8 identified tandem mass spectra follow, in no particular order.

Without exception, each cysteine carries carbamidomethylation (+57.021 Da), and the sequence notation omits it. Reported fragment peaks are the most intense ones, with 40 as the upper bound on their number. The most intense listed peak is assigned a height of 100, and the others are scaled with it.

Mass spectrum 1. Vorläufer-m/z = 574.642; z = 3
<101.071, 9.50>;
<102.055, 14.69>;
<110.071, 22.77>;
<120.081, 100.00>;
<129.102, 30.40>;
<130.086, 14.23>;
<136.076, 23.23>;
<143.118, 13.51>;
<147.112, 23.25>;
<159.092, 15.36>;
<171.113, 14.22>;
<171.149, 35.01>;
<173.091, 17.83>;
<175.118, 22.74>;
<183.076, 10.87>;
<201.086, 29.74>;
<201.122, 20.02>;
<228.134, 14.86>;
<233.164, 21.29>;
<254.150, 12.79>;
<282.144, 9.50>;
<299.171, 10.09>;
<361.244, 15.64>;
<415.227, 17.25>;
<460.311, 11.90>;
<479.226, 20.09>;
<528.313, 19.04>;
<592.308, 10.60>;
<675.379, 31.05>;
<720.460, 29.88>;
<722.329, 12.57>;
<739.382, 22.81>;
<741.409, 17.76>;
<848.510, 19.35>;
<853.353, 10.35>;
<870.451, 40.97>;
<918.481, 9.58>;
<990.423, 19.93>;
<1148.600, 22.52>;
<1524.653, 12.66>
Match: KLDVIGDEIFINAM[+15.9949]K
Estimated confidence: 0.90
Marked peaks:
- immonium E, 102.055
- immonium F, 120.081
- y1-18, 129.102
- y1-17, 130.086
- y1, 147.112
- internal INA, 299.171
- y4-64, 415.227
- y4, 479.226
- y5-64, 528.313
- y5, 592.308
- y6-64, 675.379
- y6, 739.382
- b7, 741.409
- b8, 870.451

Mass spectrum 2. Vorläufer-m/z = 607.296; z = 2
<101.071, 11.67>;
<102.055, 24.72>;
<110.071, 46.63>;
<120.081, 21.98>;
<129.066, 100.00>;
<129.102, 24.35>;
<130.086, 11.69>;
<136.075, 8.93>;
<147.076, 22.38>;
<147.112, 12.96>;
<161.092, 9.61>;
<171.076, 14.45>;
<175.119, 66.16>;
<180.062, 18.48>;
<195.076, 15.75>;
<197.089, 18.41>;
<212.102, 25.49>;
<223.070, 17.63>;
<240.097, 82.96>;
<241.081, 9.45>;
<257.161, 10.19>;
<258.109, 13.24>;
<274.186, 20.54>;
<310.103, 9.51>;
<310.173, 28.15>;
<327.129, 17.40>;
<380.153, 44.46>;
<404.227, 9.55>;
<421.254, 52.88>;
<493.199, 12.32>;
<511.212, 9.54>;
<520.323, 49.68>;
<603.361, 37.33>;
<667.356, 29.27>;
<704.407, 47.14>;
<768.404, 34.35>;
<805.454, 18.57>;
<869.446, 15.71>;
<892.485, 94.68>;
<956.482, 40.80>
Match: EQSTTM[+15.9949]VFVR
Estimated confidence: 0.99
Marked peaks:
- immonium Q, 101.071
- a1, 102.055
- immonium F, 120.081
- y1, 175.119
- b2-18, 240.097
- b2-17, 241.081
- y2-17, 257.161
- b2, 258.109
- y2, 274.186
- b3-18, 327.129
- y3-17, 404.227
- y3, 421.254
- y4, 520.323
- y5-64, 603.361
- y5, 667.356
- y6-64, 704.407
- y6, 768.404
- y7-64, 805.454
- y7, 869.446
- y8-64, 892.485
- y8, 956.482

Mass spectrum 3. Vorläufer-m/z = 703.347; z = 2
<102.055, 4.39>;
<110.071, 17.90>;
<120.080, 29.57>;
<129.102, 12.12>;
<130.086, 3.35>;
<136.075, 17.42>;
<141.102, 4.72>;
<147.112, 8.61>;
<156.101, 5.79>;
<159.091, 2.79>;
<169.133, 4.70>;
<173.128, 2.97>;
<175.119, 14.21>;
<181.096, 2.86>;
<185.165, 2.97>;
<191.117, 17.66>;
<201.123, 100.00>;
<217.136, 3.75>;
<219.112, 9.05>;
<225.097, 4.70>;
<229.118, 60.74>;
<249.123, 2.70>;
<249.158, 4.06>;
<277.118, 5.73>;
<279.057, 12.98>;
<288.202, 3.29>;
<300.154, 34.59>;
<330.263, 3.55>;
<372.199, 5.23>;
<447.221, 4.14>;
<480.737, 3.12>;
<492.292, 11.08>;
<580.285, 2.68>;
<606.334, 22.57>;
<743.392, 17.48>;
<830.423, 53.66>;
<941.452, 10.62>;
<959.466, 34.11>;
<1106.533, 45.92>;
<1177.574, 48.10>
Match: DIAFESHNGFLR
Estimated confidence: 0.99
Marked peaks:
- immonium E, 102.055
- immonium H, 110.071
- immonium F, 120.080
- y1, 175.119
- internal AF-28, 191.117
- a2, 201.123
- internal AF, 219.112
- internal SH, 225.097
- b2, 229.118
- internal FE-28, 249.123
- internal FE, 277.118
- y2, 288.202
- b3, 300.154
- y6^2+, 372.199
- b4, 447.221
- y4, 492.292
- y10-18^2+, 580.285
- y5, 606.334
- y6, 743.392
- y7, 830.423
- y8-18, 941.452
- y8, 959.466
- y9, 1106.533
- y10, 1177.574

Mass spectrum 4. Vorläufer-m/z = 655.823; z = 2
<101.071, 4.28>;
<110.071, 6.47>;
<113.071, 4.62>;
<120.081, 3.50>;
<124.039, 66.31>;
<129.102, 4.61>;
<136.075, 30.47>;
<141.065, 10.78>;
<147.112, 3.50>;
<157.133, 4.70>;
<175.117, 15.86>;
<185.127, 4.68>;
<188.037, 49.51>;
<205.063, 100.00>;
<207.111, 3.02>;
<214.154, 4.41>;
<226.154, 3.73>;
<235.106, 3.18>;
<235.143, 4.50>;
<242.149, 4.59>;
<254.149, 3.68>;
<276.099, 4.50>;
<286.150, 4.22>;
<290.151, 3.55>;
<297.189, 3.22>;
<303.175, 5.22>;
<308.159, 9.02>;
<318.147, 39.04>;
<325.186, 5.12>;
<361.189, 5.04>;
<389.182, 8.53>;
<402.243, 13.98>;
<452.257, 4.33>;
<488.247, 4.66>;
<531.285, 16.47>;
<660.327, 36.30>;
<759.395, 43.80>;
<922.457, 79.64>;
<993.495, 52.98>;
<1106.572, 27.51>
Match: GM[+15.9949]LAYVEEVQR
Estimated confidence: 0.99
Marked peaks:
- immonium Q, 101.071
- immonium Y, 136.075
- b2-64, 141.065
- internal LA-28, 157.133
- y1, 175.117
- internal LA, 185.127
- b2, 205.063
- internal AY-28, 207.111
- internal AY, 235.106
- b3-64, 254.149
- y2-17, 286.150
- a3, 290.151
- y2, 303.175
- b3, 318.147
- b4-64, 325.186
- a4, 361.189
- b4, 389.182
- y3, 402.243
- y8-18^2+, 488.247
- y4, 531.285
- y5, 660.327
- y6, 759.395
- y7, 922.457
- y8, 993.495
- y9, 1106.572

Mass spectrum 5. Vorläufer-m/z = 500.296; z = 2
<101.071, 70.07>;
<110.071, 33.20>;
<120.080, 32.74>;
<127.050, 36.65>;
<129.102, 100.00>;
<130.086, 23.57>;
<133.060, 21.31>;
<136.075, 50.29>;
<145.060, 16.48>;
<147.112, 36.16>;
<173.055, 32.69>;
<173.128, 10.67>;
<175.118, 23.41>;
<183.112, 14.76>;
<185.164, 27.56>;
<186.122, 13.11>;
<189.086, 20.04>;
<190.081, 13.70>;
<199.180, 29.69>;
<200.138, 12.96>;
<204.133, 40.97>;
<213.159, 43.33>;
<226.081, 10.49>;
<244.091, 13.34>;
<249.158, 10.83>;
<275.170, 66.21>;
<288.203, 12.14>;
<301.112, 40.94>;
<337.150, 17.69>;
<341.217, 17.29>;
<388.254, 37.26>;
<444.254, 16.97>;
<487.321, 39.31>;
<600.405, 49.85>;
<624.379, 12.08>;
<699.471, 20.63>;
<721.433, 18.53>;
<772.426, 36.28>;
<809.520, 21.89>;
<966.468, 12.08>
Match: GDQVIVIAGK
Estimated confidence: 0.99
Marked peaks:
- immonium Q, 101.071
- y1-18, 129.102
- y1-17, 130.086
- a2, 145.060
- y1, 147.112
- b2, 173.055
- y2-18, 186.122
- y2, 204.133
- y3, 275.170
- b3, 301.112
- internal QVI, 341.217
- y4, 388.254
- y5, 487.321
- y6, 600.405
- y7, 699.471

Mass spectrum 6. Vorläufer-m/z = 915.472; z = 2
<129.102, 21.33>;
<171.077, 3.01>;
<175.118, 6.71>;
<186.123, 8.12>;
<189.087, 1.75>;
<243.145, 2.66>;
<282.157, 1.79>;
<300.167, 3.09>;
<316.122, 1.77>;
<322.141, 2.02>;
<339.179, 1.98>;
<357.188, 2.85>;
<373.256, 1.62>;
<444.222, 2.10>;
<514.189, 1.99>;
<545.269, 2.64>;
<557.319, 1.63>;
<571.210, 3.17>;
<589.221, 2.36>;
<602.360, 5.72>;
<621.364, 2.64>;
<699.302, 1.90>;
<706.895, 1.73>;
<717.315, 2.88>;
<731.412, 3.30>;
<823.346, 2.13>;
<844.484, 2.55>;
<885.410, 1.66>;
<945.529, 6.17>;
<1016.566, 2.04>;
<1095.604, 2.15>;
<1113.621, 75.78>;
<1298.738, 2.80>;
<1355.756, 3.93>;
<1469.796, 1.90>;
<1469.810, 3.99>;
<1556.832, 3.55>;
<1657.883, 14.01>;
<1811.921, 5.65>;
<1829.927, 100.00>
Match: GDTSGGGGKPATLETGAVVR
Estimated confidence: 0.99
Marked peaks:
- internal TS-18, 171.077
- y1, 175.118
- internal GK, 186.123
- internal TS, 189.087
- internal GGK, 243.145
- internal GGGK, 300.167
- y3, 373.256
- b7-18, 514.189
- y11^2+, 557.319
- b8-18, 571.210
- b8, 589.221
- y6, 602.360
- y12^2+, 621.364
- b9-18, 699.302
- y15^2+, 706.895
- b9, 717.315
- y7, 731.412
- y8, 844.484
- b11, 885.410
- y9, 945.529
- y10, 1016.566
- y11-18, 1095.604
- y11, 1113.621
- y13, 1298.738
- y14, 1355.756
- y16, 1469.810
- y17, 1556.832
- y18, 1657.883
- parent, 1829.927

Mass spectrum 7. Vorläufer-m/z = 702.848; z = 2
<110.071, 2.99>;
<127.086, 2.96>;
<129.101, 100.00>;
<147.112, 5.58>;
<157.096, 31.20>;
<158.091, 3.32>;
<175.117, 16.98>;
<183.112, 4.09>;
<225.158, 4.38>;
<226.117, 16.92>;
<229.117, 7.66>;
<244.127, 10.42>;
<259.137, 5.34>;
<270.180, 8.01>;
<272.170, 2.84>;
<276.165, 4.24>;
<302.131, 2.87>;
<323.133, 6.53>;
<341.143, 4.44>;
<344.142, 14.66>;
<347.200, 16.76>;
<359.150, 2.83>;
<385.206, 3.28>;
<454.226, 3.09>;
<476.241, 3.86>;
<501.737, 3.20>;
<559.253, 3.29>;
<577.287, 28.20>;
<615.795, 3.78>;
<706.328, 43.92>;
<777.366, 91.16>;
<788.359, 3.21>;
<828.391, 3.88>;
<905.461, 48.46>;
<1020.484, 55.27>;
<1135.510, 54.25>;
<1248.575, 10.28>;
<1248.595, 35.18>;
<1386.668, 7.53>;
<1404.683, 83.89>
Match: GVLDDKAETEATR
Estimated confidence: 0.90
Marked peaks:
- a2, 129.101
- b2, 157.096
- y1-17, 158.091
- y1, 175.117
- internal LD, 229.117
- internal DK, 244.127
- y2-17, 259.137
- b3, 270.180
- y2, 276.165
- internal AET, 302.131
- internal LDD, 344.142
- y3, 347.200
- internal DDK, 359.150
- b4, 385.206
- y4, 476.241
- y9-18^2+, 501.737
- y10-18^2+, 559.253
- y5, 577.287
- b12^2+, 615.795
- y6, 706.328
- y7, 777.366
- y8, 905.461
- y9, 1020.484
- y10, 1135.510
- y11, 1248.595
- parent, 1404.683

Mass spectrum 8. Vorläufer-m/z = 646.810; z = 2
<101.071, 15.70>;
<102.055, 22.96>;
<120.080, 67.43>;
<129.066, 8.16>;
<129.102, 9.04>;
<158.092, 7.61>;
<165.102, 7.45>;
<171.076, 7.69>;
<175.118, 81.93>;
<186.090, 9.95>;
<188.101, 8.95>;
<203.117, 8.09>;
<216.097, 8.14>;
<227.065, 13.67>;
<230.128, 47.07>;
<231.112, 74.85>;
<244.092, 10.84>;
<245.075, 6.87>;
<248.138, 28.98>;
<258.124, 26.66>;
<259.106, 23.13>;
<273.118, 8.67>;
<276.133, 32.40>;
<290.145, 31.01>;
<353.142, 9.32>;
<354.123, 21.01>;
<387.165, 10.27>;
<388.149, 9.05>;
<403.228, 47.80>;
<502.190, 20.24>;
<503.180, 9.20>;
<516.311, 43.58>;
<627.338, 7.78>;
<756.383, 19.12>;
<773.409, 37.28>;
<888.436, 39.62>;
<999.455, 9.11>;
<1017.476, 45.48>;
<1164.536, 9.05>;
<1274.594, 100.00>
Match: QFEDQEIIDR
Estimated confidence: 0.99
Marked peaks:
- a1, 101.071
- immonium E, 102.055
- immonium F, 120.080
- y1-17, 158.092
- y1, 175.118
- internal DQ-28, 216.097
- internal ED-18, 227.065
- internal DQ, 244.092
- internal ED, 245.075
- a2, 248.138
- b2-18, 258.124
- b2-17, 259.106
- y2-17, 273.118
- b2, 276.133
- y2, 290.145
- b3-18, 387.165
- b3-17, 388.149
- y3, 403.228
- b4-18, 502.190
- b4-17, 503.180
- y4, 516.311
- y5-18, 627.338
- y6-17, 756.383
- y6, 773.409
- y7, 888.436
- y8, 1017.476
- y9, 1164.536

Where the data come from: Protease used: trypsin. The peptides were measured on Q Exactive. The peak lists were processed by MaxQuant, which moves fragments of known charge to their 1+ m/z.